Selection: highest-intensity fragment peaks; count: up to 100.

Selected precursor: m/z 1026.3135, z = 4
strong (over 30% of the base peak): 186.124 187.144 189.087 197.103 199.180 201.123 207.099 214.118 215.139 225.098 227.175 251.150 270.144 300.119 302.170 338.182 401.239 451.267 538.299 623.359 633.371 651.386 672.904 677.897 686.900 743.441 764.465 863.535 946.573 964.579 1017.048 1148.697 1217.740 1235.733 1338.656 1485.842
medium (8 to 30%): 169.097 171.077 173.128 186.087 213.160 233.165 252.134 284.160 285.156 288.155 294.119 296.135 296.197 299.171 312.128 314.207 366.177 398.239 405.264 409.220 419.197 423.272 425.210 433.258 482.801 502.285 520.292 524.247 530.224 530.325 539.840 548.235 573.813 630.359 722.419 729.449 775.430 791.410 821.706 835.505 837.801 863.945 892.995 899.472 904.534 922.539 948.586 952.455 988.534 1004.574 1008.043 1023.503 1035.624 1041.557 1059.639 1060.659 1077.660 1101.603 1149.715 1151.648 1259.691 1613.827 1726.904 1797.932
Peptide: LLSHSLLVTLASHLPSDFTPAVHASLDKFLANVSTVLTS
How sure: high, 99%
Other candidates: none
Modified residues: none | Precursor mass error: +2.4 ppm | Matched intensity: 78% | Cleavages seen: 19 of 38 | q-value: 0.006 | Taxon: Bos taurus | Neutral mass: 4101.225 Da | Specificity: one end was not made by the enzyme | Residues the ladder does not order: P15-D17, F18-T19, P20-K28, L30-S34, T35-L37, T38-S39
Fragment matches:
169.097,int PA
173.128,int LS-28
186.087,int AN
186.124,int NV-28
187.144,int TL-28
189.087,y2-18
197.103,int SH-28
199.180,a2
201.123,int LS
207.099,y2
213.160,int LV
214.118,int NV
215.139,int TL
225.098,int SH
227.175,b2
251.150,int HL
252.134,int TPA-18
270.144,int TPA
285.156,int ANV
288.155,int VST
294.119,int SHS-18
296.135,int ASH
296.197,b3-18
299.171,int LAN
300.119,int PSD
302.170,y3-18
312.128,int SHS
314.207,b3
338.182,int LSH
398.239,int LANV
401.239,y4-18
409.220,int LASH
423.272,b8-18^2
425.210,int LSHS
433.258,b4-18
451.267,b4
482.801,b9^2
502.285,y5-18
520.292,y5
530.325,b10-18^2
538.299,b5
548.235,int PSDFT
633.371,b6-18
651.386,b6
677.897,b13-18^2
686.900,b13^2
743.441,b14^2
764.465,b7
863.535,b8
892.995,b17^2
946.573,b9-18
964.579,b9
1004.574,y10
1008.043,b19-18^2
1017.048,b19^2
1059.639,b10-18
1077.660,b10
1148.697,b11
1151.648,y11
1217.740,b12-18
1235.733,b12

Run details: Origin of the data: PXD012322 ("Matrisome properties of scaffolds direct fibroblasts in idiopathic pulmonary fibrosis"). Biological source: Homo sapiens. The study compares decellularized lung scaffolds from healthy donors and idiopathic pulmonary fibrosis (IPF) patients for biomechanics and matrisome composition. Healthy primary lung fibroblasts were repopulated onto both scaffold types in heavy SILAC medium and followed for up to 9 days, so newly made (heavy) proteins could be told apart from preexisting scaffold (light) proteins. Sample conditions: clinical group: healthy. Proteins were proteolysed with trypsin. Acquisition: HCD on Q Exactive.